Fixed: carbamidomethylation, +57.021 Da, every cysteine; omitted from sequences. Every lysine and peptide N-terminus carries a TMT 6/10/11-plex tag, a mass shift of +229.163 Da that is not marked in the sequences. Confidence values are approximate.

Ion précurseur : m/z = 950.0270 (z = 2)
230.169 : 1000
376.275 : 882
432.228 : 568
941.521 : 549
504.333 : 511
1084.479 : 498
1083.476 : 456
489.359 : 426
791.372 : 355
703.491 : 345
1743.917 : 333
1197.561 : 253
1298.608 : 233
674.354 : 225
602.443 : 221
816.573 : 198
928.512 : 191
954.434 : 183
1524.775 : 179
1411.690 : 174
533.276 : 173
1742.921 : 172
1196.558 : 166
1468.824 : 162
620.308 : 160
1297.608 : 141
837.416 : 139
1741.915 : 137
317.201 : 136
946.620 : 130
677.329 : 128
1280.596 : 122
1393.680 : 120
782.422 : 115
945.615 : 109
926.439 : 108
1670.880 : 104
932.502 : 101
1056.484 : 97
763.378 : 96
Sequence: SDTSGNYEITLLK (confidence 99%)
Mods: only the fixed ones; Theoretical neutral mass: 1898.0403 Da; Explained intensity: 62%; Bond coverage: 12 of 12; Neutral mass: 1898.039 Da; Residues the ladder does not order: none
Matched peaks: {"230.17": "whole tag", "317.20": "b1", "376.28": "y1", "432.23": "b2", "489.36": "y2", "533.28": "b3", "602.44": "y3", "620.31": "b4", "677.33": "b5", "703.49": "y4", "763.38": "a6", "791.37": "b6", "816.57": "y5", "926.44": "a7", "945.62": "y6", "946.62": "y6 isotope", "954.43": "b7", "1083.48": "b8", "1084.48": "b8 isotope", "1196.56": "b9", "1297.61": "b10"}

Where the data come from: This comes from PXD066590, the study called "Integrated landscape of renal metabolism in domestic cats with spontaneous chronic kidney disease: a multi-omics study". The sample was sourced from Felis catus. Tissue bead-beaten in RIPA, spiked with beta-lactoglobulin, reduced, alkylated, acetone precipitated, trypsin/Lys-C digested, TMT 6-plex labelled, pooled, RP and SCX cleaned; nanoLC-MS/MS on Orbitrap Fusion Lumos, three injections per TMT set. Experimental condition: material: kidney cortex. Protease used: trypsin. Spectrometer: Orbitrap Fusion Lumos.